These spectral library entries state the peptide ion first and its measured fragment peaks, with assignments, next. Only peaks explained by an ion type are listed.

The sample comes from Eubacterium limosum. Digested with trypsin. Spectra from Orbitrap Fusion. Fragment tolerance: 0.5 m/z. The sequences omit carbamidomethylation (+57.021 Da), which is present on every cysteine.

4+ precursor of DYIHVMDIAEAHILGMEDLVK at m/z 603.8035
251.15=10 (a(2))
279.26=6 (b(2))
437.77=10 (b(7)(2+))
476.23=11 (y(13)(3+))
494.29=13 (b(8)(2+))
513.66=9 (y(14)(3+))
529.21=2 (b(4))
529.99=14 (b(9)(2+))
594.50=6 (b(10)(2+))
613.47=7 (y(11)(2+))
678.06=32 (y(12)(2+))
712.41=100 (y(19)(3+))
754.89=8 (b(13)(2+))
759.47=3 (b(6))
769.98=5 (y(14)(2+))
791.44=7 (y(7))
792.44=2 (y(7) M+1)
827.34=11 (y(15)(2+))
840.17=7 (b(15)(2+))
856.42=2 (b(7)-H2O)
874.47=11 (b(7))
987.57=5 (b(8))
988.71=3 (b(8) M+1)
Confidence: very strong, 99%

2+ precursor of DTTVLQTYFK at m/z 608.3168
294.28=6 (y(2))
300.30=11 (b(3)-H2O)
399.15=33 (b(4)-H2O)
417.20=20 (b(4))
558.39=21 (y(4))
599.49=100 (prec-H2O(2+))
686.41=21 (y(5))
687.48=11 (y(5) M+1)
741.42=3 (b(7)-H2O)
799.46=49 (y(6))
898.52=12 (y(7))
899.51=5 (y(7) M+1)
922.55=8 (b(8))
999.64=10 (y(8))
1069.59=7 (b(9))
Confidence: very strong, 99%

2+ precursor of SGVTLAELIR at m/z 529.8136
175.18=14 (y(1))
244.18=11 (b(3))
288.16=35 (y(2))
327.28=6 (b(4)-H2O)
345.24=14 (b(4))
401.38=18 (y(3))
402.21=4 (y(3) M+1)
458.38=44 (b(5))
459.33=17 (b(5) M+1)
486.31=10 (y(9)(2+))
511.34=33 (b(6)-H2O)
520.93=67 (prec-H2O(2+))
584.43=4 (y(5)-NH3)
601.46=100 (y(5))
602.45=28 (y(5) M+1)
658.42=15 (b(7))
714.57=31 (y(6))
715.62=19 (y(6) M+1)
753.49=6 (b(8)-H2O)
771.38=25 (b(8))
772.51=10 (b(8) M+1)
815.57=54 (y(7))
816.64=29 (y(7) M+1)
884.62=21 (b(9))
Confidence: very strong, 99%

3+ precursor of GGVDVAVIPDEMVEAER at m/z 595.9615
304.11=5 (y(2))
356.01=11 (b(8)(2+))
499.26=7 (b(6))
504.16=9 (y(4))
538.43=100 (y(9)(2+))
583.47=12 (b(12)-H2O(2+))
585.91=17 (y(10)-H2O(2+))
603.30=12 (y(5))
604.21=4 (y(5) M+1)
642.07=12 (b(13)(2+))
711.40=17 (b(8))
712.55=7 (b(8) M+1)
786.89=15 (y(14)(2+))
978.34=13 (y(8))
979.34=4 (y(8) M+1)
1183.58=3 (b(12))
Confidence: very strong, 99%